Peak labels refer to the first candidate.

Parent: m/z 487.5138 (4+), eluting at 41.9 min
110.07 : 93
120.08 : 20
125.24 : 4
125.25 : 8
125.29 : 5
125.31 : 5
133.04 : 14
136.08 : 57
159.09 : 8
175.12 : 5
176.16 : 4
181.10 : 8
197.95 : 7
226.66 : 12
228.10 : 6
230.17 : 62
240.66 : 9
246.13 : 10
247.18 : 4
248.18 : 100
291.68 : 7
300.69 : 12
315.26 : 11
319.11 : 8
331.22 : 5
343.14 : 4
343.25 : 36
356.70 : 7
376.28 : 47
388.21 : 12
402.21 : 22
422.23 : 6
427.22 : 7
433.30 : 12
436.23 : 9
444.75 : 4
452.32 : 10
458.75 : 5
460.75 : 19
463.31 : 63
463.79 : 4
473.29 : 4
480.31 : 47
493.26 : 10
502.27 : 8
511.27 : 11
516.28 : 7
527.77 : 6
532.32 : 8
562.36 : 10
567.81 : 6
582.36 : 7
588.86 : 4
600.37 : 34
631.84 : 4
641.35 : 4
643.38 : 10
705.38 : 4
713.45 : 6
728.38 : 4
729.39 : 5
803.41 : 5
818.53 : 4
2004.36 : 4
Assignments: y1 +K(tmt) 376.28, y2 +S 463.31, y3 +H 600.37, y3++ 300.69, y4 +I 713.45, y7++ +SC(cam)A 516.28, b1 +(tmt)-L 343.25, b2 +H 480.31, b2++ 240.66, b3 +Y 643.38, b4 +C(cam) 803.41, b4++ 402.21, b5++ +I 458.75, b6++ +S 502.27, y3-H2O 582.36, y3-H2O++ 291.68, b6-H2O++ 493.26, a1 315.26, a2 452.32, int(SC(cam)A) 319.11, immonium H 110.07, immonium C(cam) 133.04, immonium Y 136.08, cleaved tag 230.17
Best match: (tmt)-LHYC(cam)ISC(cam)AIHSK(tmt)
Conf.: 99%
Calculated monoisotopic mass: 1946.0272 Da | Share of listed intensity explained: 61% | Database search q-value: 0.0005 | Source protein: 40S ribosomal protein S26 (rps26, A0A8C5F4T6) | Organism: Gadus morhua | Order taken from the database: C7-A8

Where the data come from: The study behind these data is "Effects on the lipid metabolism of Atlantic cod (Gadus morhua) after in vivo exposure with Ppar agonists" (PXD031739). The sample was prepared from Gadus morhua. The digestion used trypsin. Acquisition: HCD on Q Exactive.